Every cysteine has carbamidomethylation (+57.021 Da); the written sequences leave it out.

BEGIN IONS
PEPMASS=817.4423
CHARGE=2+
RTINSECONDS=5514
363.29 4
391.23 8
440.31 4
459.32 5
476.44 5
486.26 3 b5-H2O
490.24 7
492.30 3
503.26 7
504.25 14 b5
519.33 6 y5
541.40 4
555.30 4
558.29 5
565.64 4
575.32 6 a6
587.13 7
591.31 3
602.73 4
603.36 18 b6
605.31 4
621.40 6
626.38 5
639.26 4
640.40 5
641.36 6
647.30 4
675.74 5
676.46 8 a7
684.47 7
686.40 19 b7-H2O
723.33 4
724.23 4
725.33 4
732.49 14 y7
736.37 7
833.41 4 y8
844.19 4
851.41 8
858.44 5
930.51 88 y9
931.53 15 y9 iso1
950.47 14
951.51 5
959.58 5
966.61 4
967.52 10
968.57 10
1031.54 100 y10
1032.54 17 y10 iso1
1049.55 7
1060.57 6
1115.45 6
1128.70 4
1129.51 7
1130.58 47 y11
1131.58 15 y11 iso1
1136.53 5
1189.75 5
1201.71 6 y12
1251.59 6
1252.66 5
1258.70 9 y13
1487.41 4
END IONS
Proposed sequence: VIYGAVTPTNVSVGEK
Certainty: 0.99
Other possibilities: none close
Modifications: none
Precursor error: -1.4 ppm
Bond coverage: 8 of 15
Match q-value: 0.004
Protein match: Large ribosomal subunit protein bL25 (rplY, Q6MJR4)
Cleavage: one end was not made by the enzyme
Order not fixed by the main ion series: V1-Y3, N10-V11, S12-K16

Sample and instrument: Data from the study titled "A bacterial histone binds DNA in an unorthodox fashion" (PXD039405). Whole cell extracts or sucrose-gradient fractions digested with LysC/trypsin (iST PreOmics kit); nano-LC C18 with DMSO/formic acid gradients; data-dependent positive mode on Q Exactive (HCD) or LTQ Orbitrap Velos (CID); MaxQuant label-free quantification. Conditions of this sample: organism: Bdellovibrio bacteriovorus; material: cells; extract: sucrose gradient top fraction (soluble cytosolic proteins); method: LTQ Orbitrap Velos, CID, 120 min stepped gradient. Cleaved with trypsin. Frag. method: CID. Expect fragment mass errors of up to 0.5 m/z.